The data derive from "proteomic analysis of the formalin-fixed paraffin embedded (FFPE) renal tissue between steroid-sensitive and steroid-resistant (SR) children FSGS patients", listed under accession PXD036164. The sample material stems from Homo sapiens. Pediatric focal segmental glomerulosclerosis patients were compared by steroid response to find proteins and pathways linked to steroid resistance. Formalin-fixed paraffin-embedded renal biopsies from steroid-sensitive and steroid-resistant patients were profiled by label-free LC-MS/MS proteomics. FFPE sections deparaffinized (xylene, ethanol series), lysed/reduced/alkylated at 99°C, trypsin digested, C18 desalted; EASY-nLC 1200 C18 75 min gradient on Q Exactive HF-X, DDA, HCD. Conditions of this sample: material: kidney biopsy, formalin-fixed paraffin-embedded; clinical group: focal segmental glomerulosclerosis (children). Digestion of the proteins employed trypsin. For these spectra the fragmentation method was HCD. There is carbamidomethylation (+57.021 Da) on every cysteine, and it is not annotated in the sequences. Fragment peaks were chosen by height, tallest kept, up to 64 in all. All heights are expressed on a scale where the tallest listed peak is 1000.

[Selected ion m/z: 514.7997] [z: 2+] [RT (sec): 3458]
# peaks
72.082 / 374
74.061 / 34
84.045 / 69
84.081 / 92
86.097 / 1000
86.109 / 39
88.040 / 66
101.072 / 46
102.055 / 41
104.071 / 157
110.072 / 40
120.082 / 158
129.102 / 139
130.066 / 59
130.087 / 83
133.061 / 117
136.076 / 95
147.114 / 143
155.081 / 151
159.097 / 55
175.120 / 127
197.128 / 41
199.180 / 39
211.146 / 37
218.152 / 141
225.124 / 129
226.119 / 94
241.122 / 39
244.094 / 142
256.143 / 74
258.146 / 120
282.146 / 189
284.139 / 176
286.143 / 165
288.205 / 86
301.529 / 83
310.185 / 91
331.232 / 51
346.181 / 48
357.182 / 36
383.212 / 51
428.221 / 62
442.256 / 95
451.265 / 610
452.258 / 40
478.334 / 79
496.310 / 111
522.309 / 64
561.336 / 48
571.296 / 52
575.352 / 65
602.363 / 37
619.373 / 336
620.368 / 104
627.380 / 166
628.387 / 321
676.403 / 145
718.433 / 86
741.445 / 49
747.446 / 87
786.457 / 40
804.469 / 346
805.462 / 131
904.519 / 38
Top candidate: [Formyl]-VPGATMLLAK
Conf.: 85%
Lower-ranked matches: something else (15%)
Modified residues: formylation on the N-terminus
Chemical formula: C46H81N11O13S
Monoisotopic mass: 1027.5736 Da
Matched intensity: 52%
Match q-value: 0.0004
Measured neutral mass: 1027.585 Da
Annotated peaks: [(72.082, "immonium V"), (74.061, "immonium T"), (84.081, "immonium K-NH3"), (86.097, "immonium L/I"), (129.102, "y1-H2O"), (130.087, "y1-NH3"), (147.114, "y1"), (155.081, "PG internal"), (197.128, "a2"), (218.152, "y2"), (225.124, "b2"), (226.119, "PGA internal"), (282.146, "b3"), (331.232, "y3"), (346.181, "TML internal"), (442.256, "y9-H2O^2"), (451.265, "y9^2"), (571.296, "PGATML internal"), (575.352, "y5"), (676.403, "y6"), (747.446, "y7"), (786.457, "y8-H2O"), (804.469, "y8")]